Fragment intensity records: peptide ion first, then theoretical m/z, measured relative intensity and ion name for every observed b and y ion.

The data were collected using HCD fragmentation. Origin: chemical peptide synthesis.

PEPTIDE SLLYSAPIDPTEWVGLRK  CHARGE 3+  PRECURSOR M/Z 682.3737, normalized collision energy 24
784.925 Th / 100 (y14++)
705.891 Th / 96 (y12++)
866.457 Th / 93 (y15++)
201.123 Th / 56 (b2)
314.207 Th / 42 (b3)
922.999 Th / 38 (y16++)
741.409 Th / 33 (y13++)
1085.610 Th / 13 (y9)
543.309 Th / 7 (y9++)
477.271 Th / 5 (b4)
600.822 Th / 4 (y10++)
473.319 Th / 3 (y4)
635.340 Th / 3 (b6)
1200.637 Th / 3 (y10)
564.303 Th / 2 (b5)
758.467 Th / 2 (y6)
1410.774 Th / 2 (y12)
303.214 Th / 1 (y2)

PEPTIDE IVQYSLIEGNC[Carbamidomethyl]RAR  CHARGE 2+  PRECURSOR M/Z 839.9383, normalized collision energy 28
733.352 Th / 100 (y6)
341.218 Th / 68 (b3)
733.862 Th / 64 (y12++)
175.119 Th / 50 (y1)
1504.758 Th / 34 (b13)
783.396 Th / 32 (y13++)
862.395 Th / 26 (y7)
817.482 Th / 24 (b7)
946.524 Th / 24 (b8)
246.156 Th / 22 (y2)
591.314 Th / 20 (b5)
213.160 Th / 18 (b2)
669.833 Th / 16 (y11++)
704.398 Th / 16 (b6)
1088.563 Th / 16 (y9)
1175.595 Th / 16 (y10)
504.282 Th / 14 (b4)
588.301 Th / 14 (y10++)

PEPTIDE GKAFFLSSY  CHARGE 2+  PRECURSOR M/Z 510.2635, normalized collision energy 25
182.081 Th / 100 (y1)
269.113 Th / 81 (y2)
664.382 Th / 49 (b6)
838.446 Th / 43 (b8)
751.414 Th / 39 (b7)
356.145 Th / 33 (y3)
551.298 Th / 23 (b5)
404.229 Th / 22 (b4)
186.124 Th / 14 (b2)
469.229 Th / 12 (y4)
616.298 Th / 11 (y5)
257.161 Th / 5 (b3)

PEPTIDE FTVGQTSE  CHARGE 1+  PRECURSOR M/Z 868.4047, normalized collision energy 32
249.123 Th / 100 (b2)
336.140 Th / 88 (y3)
235.092 Th / 53 (y2)
405.213 Th / 45 (b4)
620.289 Th / 33 (y6)
533.272 Th / 31 (b5)
148.060 Th / 29 (y1)
634.320 Th / 22 (b6)
464.199 Th / 19 (y4)
521.220 Th / 19 (y5)
348.192 Th / 13 (b3)
721.336 Th / 7 (y7)

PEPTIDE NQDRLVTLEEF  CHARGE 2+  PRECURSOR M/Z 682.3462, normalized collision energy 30
1069.564 Th / 100 (b9)
166.086 Th / 87 (y1)
726.389 Th / 79 (b6)
827.437 Th / 73 (b7)
940.521 Th / 69 (b8)
1198.606 Th / 28 (b10)
414.222 Th / 23 (b7++)
295.129 Th / 22 (y2)
514.237 Th / 13 (b4)
535.285 Th / 12 (b9++)
627.321 Th / 12 (b5)
470.764 Th / 10 (b8++)
243.109 Th / 9 (b2)
424.171 Th / 8 (y3)
1121.584 Th / 8 (y9)
314.164 Th / 5 (b5++)
363.698 Th / 4 (b6++)
737.372 Th / 4 (y6)
850.456 Th / 4 (y7)
638.303 Th / 3 (y5)
1006.557 Th / 3 (y8)

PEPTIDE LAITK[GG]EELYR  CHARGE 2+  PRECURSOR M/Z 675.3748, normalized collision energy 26
583.314 Th / 100 (y8++)
1052.537 Th / 75 (y7)
526.772 Th / 55 (y7++)
709.352 Th / 42 (y5)
951.489 Th / 39 (y6)
618.833 Th / 38 (y9++)
185.128 Th / 31 (b2)
1165.621 Th / 23 (y8)
175.119 Th / 18 (y1)
451.266 Th / 18 (y3)
338.182 Th / 14 (y2)
580.309 Th / 12 (y4)
399.260 Th / 11 (b4)
1175.631 Th / 11 (b9)
1012.567 Th / 10 (b8)
298.213 Th / 9 (b3)
476.248 Th / 9 (y6++)
641.398 Th / 9 (b5)
899.483 Th / 8 (b7)

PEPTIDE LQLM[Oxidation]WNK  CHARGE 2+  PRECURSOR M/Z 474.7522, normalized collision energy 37
447.235 Th / 100 (y3)
242.150 Th / 83 (b2)
261.156 Th / 81 (y2)
707.354 Th / 54 (y5)
594.270 Th / 40 (y4)
147.113 Th / 29 (y1)
355.234 Th / 11 (b3)
835.413 Th / 11 (y6)
297.639 Th / 1 (y4++)
502.269 Th / 1 (b4)
688.349 Th / 1 (b5)

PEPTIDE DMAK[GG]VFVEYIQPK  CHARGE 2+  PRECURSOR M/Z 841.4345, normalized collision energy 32
1023.551 Th / 100 (y8)
1122.619 Th / 77 (y9)
244.166 Th / 50 (y2)
876.483 Th / 28 (y7)
777.414 Th / 25 (y6)
247.075 Th / 22 (b2)
560.250 Th / 21 (b4)
648.372 Th / 18 (y5)
372.224 Th / 13 (y3)
485.308 Th / 11 (y4)
318.112 Th / 9 (b3)
682.882 Th / 9 (y10++)
1364.757 Th / 8 (y10)
718.401 Th / 6 (y11++)
806.387 Th / 6 (b6)
147.113 Th / 5 (y1)
1034.498 Th / 4 (b8)
1310.645 Th / 3 (b10)
1435.794 Th / 3 (y11)

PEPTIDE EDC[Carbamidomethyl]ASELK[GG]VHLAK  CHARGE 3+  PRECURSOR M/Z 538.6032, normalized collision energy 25
569.833 Th / 100 (y9++)
605.351 Th / 70 (y10++)
685.366 Th / 35 (y11++)
461.795 Th / 20 (y7++)
742.880 Th / 14 (y12++)
405.253 Th / 13 (y6++)
526.317 Th / 13 (y8++)
567.361 Th / 13 (y5)
468.293 Th / 11 (y4)
147.113 Th / 8 (y1)
809.499 Th / 7 (y6)
218.150 Th / 6 (y2)
245.077 Th / 6 (b2)
331.234 Th / 5 (y3)
405.107 Th / 5 (b3)
922.583 Th / 4 (y7)
284.184 Th / 3 (y5++)
234.650 Th / 2 (y4++)